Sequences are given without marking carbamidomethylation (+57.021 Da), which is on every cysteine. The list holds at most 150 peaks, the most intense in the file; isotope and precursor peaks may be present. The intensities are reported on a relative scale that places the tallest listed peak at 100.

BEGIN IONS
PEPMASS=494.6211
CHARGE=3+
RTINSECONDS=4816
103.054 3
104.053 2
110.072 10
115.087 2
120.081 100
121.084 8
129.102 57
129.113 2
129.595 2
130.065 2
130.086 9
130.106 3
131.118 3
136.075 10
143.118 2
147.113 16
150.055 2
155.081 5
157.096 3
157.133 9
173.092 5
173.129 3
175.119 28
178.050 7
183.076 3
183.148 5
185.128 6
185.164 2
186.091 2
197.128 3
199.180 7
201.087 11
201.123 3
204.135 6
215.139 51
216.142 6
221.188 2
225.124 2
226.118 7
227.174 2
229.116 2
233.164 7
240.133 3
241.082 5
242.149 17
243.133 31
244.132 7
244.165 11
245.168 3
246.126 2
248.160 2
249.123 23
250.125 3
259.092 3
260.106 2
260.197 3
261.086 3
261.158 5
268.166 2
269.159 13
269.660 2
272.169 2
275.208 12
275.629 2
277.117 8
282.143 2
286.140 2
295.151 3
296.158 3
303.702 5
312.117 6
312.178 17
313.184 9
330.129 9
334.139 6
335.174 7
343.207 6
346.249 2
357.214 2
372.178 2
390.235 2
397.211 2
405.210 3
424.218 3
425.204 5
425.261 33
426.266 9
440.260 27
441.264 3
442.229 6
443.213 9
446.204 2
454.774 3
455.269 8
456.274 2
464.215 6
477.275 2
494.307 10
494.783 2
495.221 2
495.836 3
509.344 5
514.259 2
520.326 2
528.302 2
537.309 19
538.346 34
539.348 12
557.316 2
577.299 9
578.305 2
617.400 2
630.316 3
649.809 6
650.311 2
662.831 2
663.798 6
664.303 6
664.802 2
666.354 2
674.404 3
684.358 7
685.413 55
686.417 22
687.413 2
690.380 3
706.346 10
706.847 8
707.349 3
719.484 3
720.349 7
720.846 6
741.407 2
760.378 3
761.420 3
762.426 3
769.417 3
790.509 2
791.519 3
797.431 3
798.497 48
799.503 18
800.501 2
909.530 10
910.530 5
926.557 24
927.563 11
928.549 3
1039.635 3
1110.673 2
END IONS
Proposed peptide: LEEALQLFILHR
How sure: 0.99
Alternative assignments: none found
Molecular formula: C69H112N18O18
Monoisotopic mass: 1480.8402 Da
Error: +0.9 ppm
Peak assignments:
* 175.119 = y1
* 312.178 = y2
* 425.261 = y3
* 538.346 = y4
* 685.413 = y5
* 343.207 = y5^2+
* 798.497 = y6
* 926.557 = y7
* 1039.635 = y8
* 520.326 = y8^2+
* 1110.673 = y9
* 243.133 = b2
* 372.178 = b3
* 443.213 = b4
* 684.358 = b6
* 295.151 = y2-NH3
* 909.530 = y7-NH3
* 455.269 = y7-NH3^2+
* 225.124 = b2-H2O
* 425.204 = b4-H2O
* 215.139 = a2
* 157.133 = int(AL-CO)
* 173.092 = int(EA-CO)
* 183.076 = int(EA-H2O)
* 185.128 = int(AL)
* 199.180 = int(IL-CO)
* 201.087 = int(EA)
* 227.174 = int(IL)
* 233.164 = int(LF-CO)
* 241.082 = int(EE-H2O)
* 242.149 = int(LQ)
* 259.092 = int(EE)
* 261.158 = int(LF)
* 312.117 = int(EEA-H2O)
* 330.129 = int(EEA)
* 442.229 = int(EALQ)
* 110.072 = imm. H
* 120.081 = imm. F
* 129.113 = imm. R
* 121.084 = imm. F isotope
* 216.142 = a2 isotope
* 426.266 = y3 isotope
* 539.348 = y4 isotope
* 686.417 = y5 isotope
* 799.503 = y6 isotope
* 800.501 = y6 2nd isotope
* 910.530 = y7-NH3 isotope
* 927.563 = y7 isotope

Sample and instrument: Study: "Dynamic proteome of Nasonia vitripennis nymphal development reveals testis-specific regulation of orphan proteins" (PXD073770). Species sampled: Nasonia vitripennis. Enzyme: trypsin. These spectra were measured on Q Exactive HF.